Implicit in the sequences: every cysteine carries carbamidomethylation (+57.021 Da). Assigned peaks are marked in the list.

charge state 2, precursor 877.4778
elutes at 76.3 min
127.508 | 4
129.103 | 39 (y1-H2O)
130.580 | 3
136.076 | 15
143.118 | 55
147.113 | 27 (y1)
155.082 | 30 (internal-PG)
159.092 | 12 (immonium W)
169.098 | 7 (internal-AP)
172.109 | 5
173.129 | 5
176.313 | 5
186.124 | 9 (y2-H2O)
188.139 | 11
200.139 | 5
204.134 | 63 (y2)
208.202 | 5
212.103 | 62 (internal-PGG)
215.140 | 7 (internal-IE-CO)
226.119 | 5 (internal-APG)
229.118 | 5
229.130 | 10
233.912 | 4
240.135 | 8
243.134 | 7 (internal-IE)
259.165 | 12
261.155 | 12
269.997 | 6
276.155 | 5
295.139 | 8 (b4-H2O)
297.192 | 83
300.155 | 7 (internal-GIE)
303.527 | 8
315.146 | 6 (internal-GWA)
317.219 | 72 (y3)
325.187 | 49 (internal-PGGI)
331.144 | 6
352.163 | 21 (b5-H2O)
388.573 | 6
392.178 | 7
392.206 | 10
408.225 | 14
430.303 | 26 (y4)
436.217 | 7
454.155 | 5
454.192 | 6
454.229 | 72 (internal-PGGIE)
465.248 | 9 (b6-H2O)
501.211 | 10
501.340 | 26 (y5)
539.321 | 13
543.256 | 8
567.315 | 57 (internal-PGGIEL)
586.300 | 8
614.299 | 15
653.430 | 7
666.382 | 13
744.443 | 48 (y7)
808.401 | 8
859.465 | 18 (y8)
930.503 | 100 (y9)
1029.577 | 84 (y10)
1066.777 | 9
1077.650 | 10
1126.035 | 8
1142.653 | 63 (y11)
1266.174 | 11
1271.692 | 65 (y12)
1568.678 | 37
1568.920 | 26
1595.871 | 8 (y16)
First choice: SAPGGIELVADGWAIIGK (firm)
Modifications: none
Chemical formula: C80H128N20O24
Calculated monoisotopic mass: 1752.9410 Da
Precursor mass error: +0.0 ppm
Explained intensity: 67%
Cleavages seen: 12 of 17
Taxon: Schistosoma mansoni
Neutral mass: 1752.941 Da

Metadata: The sample is from Schistosoma mansoni. Adult worms perfused from mice at 45 days, fixed in RNAlater, microdissected; sonicated, RapiGest denaturation, reduction/alkylation, trypsin digestion; nano-LC-MS/MS DDA on Q Exactive HF, Orbitrap Fusion (CID/HCD) or Q Exactive (geLC). Digestion was done with trypsin.